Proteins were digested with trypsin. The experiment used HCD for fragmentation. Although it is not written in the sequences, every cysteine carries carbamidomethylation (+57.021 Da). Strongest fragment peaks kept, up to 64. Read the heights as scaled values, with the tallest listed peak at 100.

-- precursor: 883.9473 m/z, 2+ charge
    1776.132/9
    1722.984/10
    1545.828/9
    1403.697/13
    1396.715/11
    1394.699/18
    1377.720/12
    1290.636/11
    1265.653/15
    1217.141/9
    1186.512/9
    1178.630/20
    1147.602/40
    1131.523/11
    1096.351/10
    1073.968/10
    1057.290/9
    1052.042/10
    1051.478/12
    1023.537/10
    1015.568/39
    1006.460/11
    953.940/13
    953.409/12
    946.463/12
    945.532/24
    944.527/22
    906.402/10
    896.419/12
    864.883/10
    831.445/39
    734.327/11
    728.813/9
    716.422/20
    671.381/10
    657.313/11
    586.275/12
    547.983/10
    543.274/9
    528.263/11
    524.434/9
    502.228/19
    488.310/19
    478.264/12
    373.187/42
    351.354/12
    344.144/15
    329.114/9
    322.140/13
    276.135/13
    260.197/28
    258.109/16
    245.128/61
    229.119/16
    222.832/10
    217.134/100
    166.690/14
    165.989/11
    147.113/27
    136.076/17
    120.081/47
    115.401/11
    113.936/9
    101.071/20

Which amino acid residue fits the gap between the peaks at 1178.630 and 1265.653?
The separation is 87.023, consistent with serine (S) at residue mass 87.032.

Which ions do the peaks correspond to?
147.113: y1 +K, 260.197: y2 +I, 488.310: y4 +EV, 716.422: y6 +LD, 831.445: y7 +D, 944.527: y8 +L, 1015.568: y9 +A, 1178.630: y10 +Y, 1265.653: y11 +S, 1394.699: y12 +E, 245.128: b2 +PF, 373.187: b3 +Q, 502.228: b4 +E, 1051.478: b9, 217.134: a2, 229.119: int. LD, 258.109: int. QE, 276.135: int. FQ, 322.140: int. SYA, 344.144: int. DLD, 101.071: Imm-Q, 120.081: Imm-F, 136.076: Imm-Y, 945.532: y8 M+1

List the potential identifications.
PFQESYALDLDEVIK
Estimated probability: 99%

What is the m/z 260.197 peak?
m/z 260.197 is identified as y2, representing the last 2 residues (IK), charge 1+.

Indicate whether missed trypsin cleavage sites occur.
Missed sites: 0.

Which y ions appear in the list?
y1, y2, y4, y6, y7, y8, y9, y10, y11 and y12.